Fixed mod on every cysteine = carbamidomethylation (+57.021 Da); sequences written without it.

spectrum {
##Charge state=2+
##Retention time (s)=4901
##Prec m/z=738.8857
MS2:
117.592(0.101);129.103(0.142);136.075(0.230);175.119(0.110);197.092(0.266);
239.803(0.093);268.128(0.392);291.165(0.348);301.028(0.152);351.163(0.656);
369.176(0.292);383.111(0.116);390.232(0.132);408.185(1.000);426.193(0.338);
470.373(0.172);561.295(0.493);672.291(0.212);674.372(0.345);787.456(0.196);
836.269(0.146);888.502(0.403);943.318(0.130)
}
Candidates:
1. VN(-nh3)ATGYTILGNVSGK (confidence 0.75)
Measured neutral mass: 1475.757 Da
Marked peaks: 408.19 = b5-H2O | 351.16 = b4-H2O | 561.30 = y6 | 888.50 = y9 | 268.13 = b3 | 291.17 = y3 | 674.37 = y7 | 426.19 = b5 | 369.18 = b4 | 197.09 = b2 | 136.08 = immonium Y | 672.29 = b7-H2O | 787.46 = y8 | 129.10 = y1-H2O | 390.23 = y4

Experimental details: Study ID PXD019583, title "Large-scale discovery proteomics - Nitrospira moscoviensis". The sample under study is from Nitrospira moscoviensis. Sample details: run type: fraction series; strain: M-1; genome: NZ_CP011801.1; material: cells; medium: NOB mineral salts medium with nitrite; setting: membrane bioreactor, steady state; extract: soluble protein fraction, high pH reversed-phase fractionated; fraction: high pH fraction 5. The peptides come from proteins digested with trypsin. The mass spectrometer was Q Exactive.